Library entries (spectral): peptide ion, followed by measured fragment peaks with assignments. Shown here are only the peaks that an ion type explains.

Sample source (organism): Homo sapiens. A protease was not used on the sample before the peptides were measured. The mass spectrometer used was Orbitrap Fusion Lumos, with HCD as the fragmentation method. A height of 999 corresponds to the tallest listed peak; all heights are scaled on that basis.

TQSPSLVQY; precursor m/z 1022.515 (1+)
230.11=989 b2
292.13=641 y2-18
310.14=477 y2
317.15=882 b3
409.21=305 y3
483.22=323 b5-18
501.23=278 b5
586.32=271 a6
596.30=999 b6-18
614.32=613 b6
695.37=650 b7-18
706.38=987 y6
713.38=476 b7
How sure: confident